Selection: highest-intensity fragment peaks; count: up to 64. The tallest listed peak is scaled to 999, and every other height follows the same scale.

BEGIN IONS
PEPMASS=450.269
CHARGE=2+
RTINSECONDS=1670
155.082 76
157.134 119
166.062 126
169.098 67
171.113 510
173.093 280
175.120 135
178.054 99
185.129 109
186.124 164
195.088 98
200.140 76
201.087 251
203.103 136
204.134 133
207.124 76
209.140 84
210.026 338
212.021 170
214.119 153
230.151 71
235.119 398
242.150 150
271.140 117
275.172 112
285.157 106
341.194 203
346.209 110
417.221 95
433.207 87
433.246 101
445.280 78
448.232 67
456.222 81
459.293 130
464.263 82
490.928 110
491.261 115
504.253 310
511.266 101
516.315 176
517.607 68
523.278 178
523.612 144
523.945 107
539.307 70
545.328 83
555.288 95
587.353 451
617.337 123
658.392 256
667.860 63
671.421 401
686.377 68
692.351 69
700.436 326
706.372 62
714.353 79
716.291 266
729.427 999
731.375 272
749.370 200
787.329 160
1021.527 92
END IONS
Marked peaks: [(171.113, "b2"), (200.140, "y2-H2O"), (230.151, "y5 2+"), (242.150, "b3"), (271.140, "internal-AAQ"), (275.172, "y3"), (346.209, "y4"), (459.293, "y5"), (587.353, "y6"), (658.392, "y7"), (729.427, "y8")]
Suggested sequence: AVAAQLAGAK
Certainty: 99%
Other candidates: n/a
PTMs: none
Molecular formula: C39H70N12O12
Calculated mass: 898.5236 Da
Share of listed intensity explained: 28%
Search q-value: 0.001
Taxon: Chlamydomonas reinhardtii
Neutral mass: 898.523 Da
Order taken from the database: A1-V2, G8-K10

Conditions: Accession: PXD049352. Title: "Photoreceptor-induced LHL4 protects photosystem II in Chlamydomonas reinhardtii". The analysed material came from Chlamydomonas reinhardtii. The study examines how the LHC-like protein LHL4, induced by UV-B and blue light photoreceptor signalling in Chlamydomonas reinhardtii, protects photosystem II under light stress. Crosslinking mass spectrometry was applied to LHL4-containing blue native gel bands from thylakoids to map its interaction with monomeric photosystem II core complexes. Mildly lysed cells crosslinked with DMTMM, thylakoids purified and separated by BN-PAGE; LHL4 bands excised, re-crosslinked, in-gel digested; 180 min LC gradient, Orbitrap Exploris 480, stepped HCD, charge 3-8. Protease: trypsin. Spectra were acquired on Orbitrap Exploris 480.